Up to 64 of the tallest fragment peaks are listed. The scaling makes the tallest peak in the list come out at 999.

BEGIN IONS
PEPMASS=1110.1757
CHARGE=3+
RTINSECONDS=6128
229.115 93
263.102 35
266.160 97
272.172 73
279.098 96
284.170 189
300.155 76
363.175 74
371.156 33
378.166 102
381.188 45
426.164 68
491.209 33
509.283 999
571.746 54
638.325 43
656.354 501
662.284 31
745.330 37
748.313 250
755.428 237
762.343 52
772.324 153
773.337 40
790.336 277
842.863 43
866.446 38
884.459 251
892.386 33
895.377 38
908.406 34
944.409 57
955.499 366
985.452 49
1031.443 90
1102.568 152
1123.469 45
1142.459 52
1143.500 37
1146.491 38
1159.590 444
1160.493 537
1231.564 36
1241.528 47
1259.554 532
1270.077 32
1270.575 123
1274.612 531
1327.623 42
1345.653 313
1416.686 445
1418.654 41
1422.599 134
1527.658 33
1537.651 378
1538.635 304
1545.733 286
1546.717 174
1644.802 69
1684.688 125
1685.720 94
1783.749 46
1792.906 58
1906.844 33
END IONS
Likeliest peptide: LGLGGGGDM[+31.9898]PGSEVYDFVEAADGFAEVFPQHK
How sure: probable, 85%
Mods: dioxidation on M9
Calculated mass: 3327.5030 Da
Mass error: +0.7 ppm
Matched intensity: 79%
Bond coverage: 20 of 31
Organism: Sordaria macrospora
Order not fixed by the main ion series: L1-M9, P10-G11, P29-Q30, H31-K32
Peak assignments:
* 284.170 = y2
* 509.283 = y4
* 656.354 = y5
* 755.428 = y6
* 884.459 = y7
* 955.499 = y8
* 1102.568 = y9
* 1159.590 = y10
* 1274.612 = y11
* 1345.653 = y12
* 1416.686 = y13
* 1545.733 = y14
* 1644.802 = y15
* 1270.077 = y23^2+
* 790.336 = b9
* 944.409 = b11
* 1031.443 = b12
* 1160.493 = b13
* 1259.554 = b14
* 1422.599 = b15
* 1537.651 = b16
* 266.160 = y2-H2O
* 866.446 = y7-H2O
* 1327.623 = y12-H2O
* 772.324 = b9-H2O
* 1241.528 = b14-H2O
* 762.343 = a9
* 1231.564 = a14
* 263.102 = DF internal
* 279.098 = YD internal
* 300.155 = VEA internal
* 363.175 = PQH internal
* 371.156 = PGSE internal
* 378.166 = VYD internal
* 426.164 = YDF internal
* 491.209 = DFVE internal

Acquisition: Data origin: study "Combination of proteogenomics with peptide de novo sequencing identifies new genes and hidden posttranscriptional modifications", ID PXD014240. Sample organism: Sordaria macrospora. Conditions of this sample: strain: R19027 (wild type); genotype: wild type; genome: PRJNA391581; material: mycelium; time: 7 days; medium: BMM liquid medium; method: trypsin digestion, pH 8. The proteins were cleaved with trypsin.